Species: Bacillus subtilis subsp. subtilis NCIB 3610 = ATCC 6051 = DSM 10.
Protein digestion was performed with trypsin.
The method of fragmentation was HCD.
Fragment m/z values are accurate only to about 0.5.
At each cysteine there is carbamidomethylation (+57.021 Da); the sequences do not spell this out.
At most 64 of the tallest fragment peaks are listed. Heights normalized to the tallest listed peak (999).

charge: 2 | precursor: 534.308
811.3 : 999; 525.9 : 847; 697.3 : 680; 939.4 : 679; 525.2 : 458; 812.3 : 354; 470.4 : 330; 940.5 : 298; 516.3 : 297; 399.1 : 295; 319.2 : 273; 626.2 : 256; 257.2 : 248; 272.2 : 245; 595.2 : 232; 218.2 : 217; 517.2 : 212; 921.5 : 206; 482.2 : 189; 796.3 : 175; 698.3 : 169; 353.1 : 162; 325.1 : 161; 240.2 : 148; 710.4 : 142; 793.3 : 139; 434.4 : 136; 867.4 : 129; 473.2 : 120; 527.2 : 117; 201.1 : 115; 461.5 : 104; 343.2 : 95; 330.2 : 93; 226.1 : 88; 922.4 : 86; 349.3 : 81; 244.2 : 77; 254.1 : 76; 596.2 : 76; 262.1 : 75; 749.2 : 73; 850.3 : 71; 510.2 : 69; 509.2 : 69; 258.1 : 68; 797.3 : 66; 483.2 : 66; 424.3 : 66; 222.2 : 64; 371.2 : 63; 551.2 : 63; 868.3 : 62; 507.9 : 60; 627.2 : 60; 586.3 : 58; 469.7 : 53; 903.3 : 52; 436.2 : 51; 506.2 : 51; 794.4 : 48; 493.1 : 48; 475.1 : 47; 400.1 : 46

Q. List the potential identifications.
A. {"KKTDIYTAK": "secure"}

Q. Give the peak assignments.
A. 811.3 = y7 | 939.4 = y8 | 525.2 = prec-H2O++ | 812.3 = y7 isotope | 470.4 = y8++ | 940.5 = y8 isotope | 319.2 = y3 | 257.2 = b2 | 595.2 = y5 | 218.2 = y2 | 921.5 = b8 | 482.2 = y4 | 240.2 = b2-NH3 | 710.4 = y6 | 793.3 = y7-H2O | 473.2 = b4 | 201.1 = y2-NH3 | 330.2 = a3 | 922.4 = b8 isotope | 596.2 = y5 isotope | 749.2 = b6 | 850.3 = b7 | 483.2 = y4 isotope | 586.3 = b5 | 903.3 = b8-H2O

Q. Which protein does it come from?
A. Putative lipoprotein YvcA (yvcA, O06965), residues 159 to 167.

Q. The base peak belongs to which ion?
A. m/z 811.3 is labelled y7, which refers to the last 7 residues (TDIYTAK), charge 1+.

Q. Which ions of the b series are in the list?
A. b2, b4, b5, b6, b7 and b8.

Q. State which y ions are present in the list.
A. y2, y3, y4, y5, y6, y7 and y8.